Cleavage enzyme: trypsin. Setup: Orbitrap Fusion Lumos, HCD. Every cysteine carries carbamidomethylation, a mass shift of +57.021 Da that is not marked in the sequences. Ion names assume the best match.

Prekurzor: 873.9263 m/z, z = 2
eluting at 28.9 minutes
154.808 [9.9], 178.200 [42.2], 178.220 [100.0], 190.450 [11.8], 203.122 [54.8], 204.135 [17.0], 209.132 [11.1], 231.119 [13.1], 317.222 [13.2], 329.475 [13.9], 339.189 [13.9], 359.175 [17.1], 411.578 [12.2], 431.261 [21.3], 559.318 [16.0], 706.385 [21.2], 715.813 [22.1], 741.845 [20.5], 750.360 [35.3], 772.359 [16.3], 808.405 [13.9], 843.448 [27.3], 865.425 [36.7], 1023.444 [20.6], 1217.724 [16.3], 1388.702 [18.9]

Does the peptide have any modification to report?
No modification to report.

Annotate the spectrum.
ion	m/z
y2	204.135
y3	317.222
y4	431.261
y5	559.318
y6	706.385
y7	843.448
y13²⁺	808.405
b2	231.119
b3	359.175
b11²⁺	715.813
b12²⁺	772.359
y12-NH3²⁺	750.360
b8-H2O	1023.444
a2	203.122
parent-NH3²⁺	865.425

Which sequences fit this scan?
1. MVQQECKHFQNLGK (confidence 99%)